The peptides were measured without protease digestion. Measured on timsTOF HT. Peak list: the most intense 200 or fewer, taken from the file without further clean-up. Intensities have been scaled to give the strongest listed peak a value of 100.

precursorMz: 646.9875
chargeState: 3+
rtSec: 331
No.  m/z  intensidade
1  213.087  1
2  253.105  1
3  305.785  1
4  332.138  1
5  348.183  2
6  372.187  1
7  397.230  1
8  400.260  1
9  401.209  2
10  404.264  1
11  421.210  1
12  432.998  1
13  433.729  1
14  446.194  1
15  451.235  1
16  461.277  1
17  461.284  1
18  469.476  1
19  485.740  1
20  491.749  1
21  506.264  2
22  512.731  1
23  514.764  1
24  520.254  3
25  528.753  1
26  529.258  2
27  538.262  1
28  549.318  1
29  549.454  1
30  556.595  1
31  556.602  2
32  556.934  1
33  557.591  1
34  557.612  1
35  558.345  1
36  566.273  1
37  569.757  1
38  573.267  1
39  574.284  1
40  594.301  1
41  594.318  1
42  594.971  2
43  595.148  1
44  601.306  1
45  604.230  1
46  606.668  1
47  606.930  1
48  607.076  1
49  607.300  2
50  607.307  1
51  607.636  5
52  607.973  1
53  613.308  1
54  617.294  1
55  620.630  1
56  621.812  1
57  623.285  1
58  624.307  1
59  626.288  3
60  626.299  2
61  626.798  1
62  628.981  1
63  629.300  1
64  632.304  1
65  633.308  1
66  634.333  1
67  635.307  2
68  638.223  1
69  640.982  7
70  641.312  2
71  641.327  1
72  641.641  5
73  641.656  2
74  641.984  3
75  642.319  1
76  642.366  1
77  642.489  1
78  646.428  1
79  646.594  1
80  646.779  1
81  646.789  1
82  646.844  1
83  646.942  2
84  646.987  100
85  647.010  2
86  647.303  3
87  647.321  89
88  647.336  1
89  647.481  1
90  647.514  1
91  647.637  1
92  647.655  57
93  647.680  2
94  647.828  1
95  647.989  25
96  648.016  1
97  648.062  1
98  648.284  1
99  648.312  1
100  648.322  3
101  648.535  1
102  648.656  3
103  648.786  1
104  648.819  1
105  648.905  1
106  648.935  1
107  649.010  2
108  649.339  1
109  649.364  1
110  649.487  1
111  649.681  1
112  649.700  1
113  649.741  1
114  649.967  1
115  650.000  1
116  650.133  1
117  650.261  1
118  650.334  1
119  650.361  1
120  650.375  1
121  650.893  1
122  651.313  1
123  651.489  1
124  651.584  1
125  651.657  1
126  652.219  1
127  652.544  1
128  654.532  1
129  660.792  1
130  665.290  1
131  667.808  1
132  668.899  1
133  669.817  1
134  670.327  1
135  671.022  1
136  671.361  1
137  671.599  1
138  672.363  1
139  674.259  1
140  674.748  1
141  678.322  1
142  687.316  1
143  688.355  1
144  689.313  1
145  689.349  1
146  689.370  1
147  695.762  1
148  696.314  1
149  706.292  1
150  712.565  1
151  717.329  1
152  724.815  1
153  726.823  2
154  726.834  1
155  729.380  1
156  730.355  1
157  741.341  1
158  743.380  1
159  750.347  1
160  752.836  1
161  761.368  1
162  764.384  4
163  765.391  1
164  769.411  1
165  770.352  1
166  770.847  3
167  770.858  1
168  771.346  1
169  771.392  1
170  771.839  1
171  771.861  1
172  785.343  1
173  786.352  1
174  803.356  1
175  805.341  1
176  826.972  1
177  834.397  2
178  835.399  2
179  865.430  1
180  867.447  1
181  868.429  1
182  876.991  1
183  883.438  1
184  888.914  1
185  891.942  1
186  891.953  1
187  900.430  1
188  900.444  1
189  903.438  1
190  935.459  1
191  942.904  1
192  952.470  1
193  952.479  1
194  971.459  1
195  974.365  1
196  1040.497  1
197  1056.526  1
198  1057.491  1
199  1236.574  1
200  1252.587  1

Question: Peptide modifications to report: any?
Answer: No, none.

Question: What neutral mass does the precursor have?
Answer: Evaluating 3 × (m/z − 1.00728) gives 1937.941 Da.

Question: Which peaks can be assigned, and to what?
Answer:
mz,ion
404.264,y3+ +KRT
461.277,y4+ +G
649.364,y6+ +TS
764.384,y7+ +D
865.430,y8+ +T
952.470,y9+ +S
520.254,y10++ +S
626.299,y12++ +PD
669.817,y13++ +S
726.834,y14++ +N
770.352,y15++ +S
834.397,y16++ +K
556.602,y16+++
400.260,b4+
688.355,b7+ +SNS
900.444,b9+ +PD
696.314,b14++
935.459,y9-NH3+
617.294,y12-H2O++
660.792,y13-H2O++
1057.491,b11-NH3+
528.753,b11-H2O++
687.316,b14-H2O++
640.982,precursor-H2O+++
646.987,precursor+++
556.934,y16+++ isotope
626.798,y12++ isotope
641.312,precursor-H2O+++ isotope
647.321,precursor+++ isotope
765.391,y7+ isotope
770.858,y15++ isotope

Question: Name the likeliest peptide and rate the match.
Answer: ASIKSNSPDSSTDTSGKRT
How sure: almost certain, 99%